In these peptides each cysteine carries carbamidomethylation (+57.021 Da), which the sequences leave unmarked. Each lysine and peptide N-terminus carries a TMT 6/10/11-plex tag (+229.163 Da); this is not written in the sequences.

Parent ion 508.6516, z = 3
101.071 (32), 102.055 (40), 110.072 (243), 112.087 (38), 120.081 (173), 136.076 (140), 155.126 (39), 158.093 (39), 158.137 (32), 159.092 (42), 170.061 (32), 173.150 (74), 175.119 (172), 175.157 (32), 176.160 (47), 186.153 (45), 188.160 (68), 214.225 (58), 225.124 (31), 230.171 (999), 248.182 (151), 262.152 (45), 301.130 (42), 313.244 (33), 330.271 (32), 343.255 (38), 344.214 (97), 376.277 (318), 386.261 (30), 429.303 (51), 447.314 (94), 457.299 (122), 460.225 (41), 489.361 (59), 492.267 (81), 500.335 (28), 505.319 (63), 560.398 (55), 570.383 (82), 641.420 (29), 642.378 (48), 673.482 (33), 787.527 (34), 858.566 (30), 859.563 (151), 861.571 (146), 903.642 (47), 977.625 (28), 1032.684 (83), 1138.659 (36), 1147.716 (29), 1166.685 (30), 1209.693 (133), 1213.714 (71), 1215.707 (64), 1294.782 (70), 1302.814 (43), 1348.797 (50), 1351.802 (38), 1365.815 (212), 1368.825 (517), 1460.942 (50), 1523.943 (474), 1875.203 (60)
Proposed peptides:
1. FDEGKLK, probable, 90%
Formula: C62[13C]12H121N12[15N]3O18 | Share of listed intensity explained: 36% | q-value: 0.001 | Stretches of unproven order: G4-K5
What each peak is:
230.171,cleaved tag
1523.943,prec
376.277,y1
120.081,imm(F)
1032.684,y5
492.267,b2
489.361,y2
903.642,y4
102.055,imm(E)
1147.716,y6

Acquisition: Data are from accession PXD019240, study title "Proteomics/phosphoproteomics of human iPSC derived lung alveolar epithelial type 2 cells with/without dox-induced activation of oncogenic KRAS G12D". The sample was prepared from Homo sapiens. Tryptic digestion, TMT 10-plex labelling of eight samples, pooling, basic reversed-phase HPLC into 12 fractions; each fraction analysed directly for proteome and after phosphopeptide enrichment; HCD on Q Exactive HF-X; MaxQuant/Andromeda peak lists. Experimental condition: strain: iPSC line with NKX2-1 GFP and SFTPC tdTomato reporters; material: iPSC-derived alveolar epithelial type 2 cells; genotype: doxycycline-inducible KRAS G12D in AAVS1; extract: whole proteome; tmt mix: doxycycline vs vehicle. Protease for the digest: trypsin. The instrument in this experiment was Q Exactive HF-X. Charge deconvolution was applied to those fragments whose charge was readable.